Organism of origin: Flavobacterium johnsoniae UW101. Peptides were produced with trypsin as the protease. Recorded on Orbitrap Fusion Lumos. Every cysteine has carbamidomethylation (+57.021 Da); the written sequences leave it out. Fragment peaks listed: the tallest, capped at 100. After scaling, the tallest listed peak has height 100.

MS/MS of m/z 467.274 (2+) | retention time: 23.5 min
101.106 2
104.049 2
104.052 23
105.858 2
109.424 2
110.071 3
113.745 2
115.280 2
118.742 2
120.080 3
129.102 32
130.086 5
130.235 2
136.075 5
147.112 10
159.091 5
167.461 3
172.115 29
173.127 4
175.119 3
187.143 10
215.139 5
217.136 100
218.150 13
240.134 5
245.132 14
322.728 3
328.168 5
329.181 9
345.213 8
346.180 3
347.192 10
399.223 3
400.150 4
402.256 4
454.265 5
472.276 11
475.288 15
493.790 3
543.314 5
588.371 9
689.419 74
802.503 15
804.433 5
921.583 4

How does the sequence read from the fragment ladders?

For precursor m/z 467.274 and charge 2+: neutral mass 932.533 Da.

For the y series, read from the C-terminus and start from water plus a proton (19.018):
y1 147.112: +128.094 = K
y2 218.150: +71.038 = A
y3 347.192: +129.042 = E
y4 475.288: +128.096 = K
y5 588.371: +113.083 = L/I
y6 689.419: +101.048 = T
y7 802.503: +113.084 = L/I
Going from the last y ion to the whole peptide (MH+): 131.04 = M

For the b series, read from the N-terminus and start from a proton (1.007):
b2 245.132: +244.125 = a gap that may be F + P, or L/I + M (this step gives no order)
b3 346.180: +101.048 = T

So the match is MITIKEAK, and its mass works out to 932.536 Da. Caveat: nothing in these steps tells L from I.

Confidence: 99%
Fragment assignments:
immonium K 101.106
immonium M 104.052
y1-H2O 129.102
y1-NH3 130.086
y1 147.112
int IT-CO 187.143
int IT 215.139
a2 217.136
y2 218.150
b2 245.132
b3-H2O 328.168
y3-H2O 329.181
y6²⁺ 345.213
b3 346.180
y3 347.192
int TIKE 472.276
y4 475.288
y5 588.371
y6 689.419
y7 802.503